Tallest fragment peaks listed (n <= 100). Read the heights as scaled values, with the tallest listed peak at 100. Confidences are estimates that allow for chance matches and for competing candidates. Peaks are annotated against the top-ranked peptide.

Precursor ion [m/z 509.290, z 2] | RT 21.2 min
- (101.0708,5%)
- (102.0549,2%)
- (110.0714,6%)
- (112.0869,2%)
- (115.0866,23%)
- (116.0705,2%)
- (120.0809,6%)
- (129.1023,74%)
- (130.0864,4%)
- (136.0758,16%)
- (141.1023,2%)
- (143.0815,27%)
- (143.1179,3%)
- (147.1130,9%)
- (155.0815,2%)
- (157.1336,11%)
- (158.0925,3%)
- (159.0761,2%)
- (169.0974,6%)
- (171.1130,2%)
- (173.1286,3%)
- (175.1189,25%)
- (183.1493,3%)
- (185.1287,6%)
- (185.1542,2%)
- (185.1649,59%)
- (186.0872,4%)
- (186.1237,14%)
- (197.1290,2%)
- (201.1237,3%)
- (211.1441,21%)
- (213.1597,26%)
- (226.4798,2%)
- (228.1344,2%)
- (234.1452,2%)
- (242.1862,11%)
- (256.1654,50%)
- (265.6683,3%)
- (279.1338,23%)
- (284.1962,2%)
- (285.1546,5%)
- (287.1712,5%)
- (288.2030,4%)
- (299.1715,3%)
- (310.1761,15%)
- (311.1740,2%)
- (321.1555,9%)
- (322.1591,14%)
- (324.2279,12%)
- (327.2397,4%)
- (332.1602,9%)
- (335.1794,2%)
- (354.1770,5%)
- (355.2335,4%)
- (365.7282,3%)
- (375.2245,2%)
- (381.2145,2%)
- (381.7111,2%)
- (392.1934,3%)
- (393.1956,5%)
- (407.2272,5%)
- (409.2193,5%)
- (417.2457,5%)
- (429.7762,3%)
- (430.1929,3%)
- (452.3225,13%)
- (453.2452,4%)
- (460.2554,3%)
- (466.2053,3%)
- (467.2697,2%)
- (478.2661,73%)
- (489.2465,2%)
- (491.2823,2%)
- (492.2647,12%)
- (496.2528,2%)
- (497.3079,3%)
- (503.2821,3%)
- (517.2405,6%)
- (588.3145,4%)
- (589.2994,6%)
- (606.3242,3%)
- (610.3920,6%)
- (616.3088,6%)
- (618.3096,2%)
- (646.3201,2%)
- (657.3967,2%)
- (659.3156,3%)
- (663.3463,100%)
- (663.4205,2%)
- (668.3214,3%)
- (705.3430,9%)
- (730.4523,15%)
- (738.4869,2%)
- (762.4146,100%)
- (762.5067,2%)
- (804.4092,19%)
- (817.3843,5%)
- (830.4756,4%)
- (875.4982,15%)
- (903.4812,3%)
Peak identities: immonium Q at 101.0708, a2 at 115.0866, y1-H2O at 129.1023, y1-NH3 at 130.0864, immonium Y at 136.0758, int(PA-CO) at 141.1023, b2 at 143.0815, y1 at 147.1130, int(AI-CO) at 157.1336, int(GQ-CO) at 158.0925, int(PA) at 169.0974, int(AI) at 185.1287, int(IV-CO) at 185.1649, int(GQ) at 186.0872, int(IV) at 213.1597, b3 at 256.1654, int(AIV) at 284.1962, int(VGQ) at 285.1546, y2 at 310.1761, a4 at 327.2397, int(PAY) at 332.1602, int(GQPA) at 354.1770, b4 at 355.2335, y3 at 381.2145, y7(2+) at 381.7111, y4-H2O at 460.2554, y4 at 478.2661, y5-NH3 at 589.2994, y5 at 606.3242, y6-NH3 at 646.3201, y6 at 663.3463, y7 at 762.4146, y8 at 875.4982
Possible identities:
  AAIVGQPAYK [almost certain]
Mods: none | Monoisotopic mass: 1016.5655 Da | Cleavages seen: 8 of 9 | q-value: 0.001 | Neutral mass: 1016.565 Da

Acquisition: Peptides were produced with trypsin as the protease. Instrument and fragmentation method: Orbitrap Exploris 480, HCD.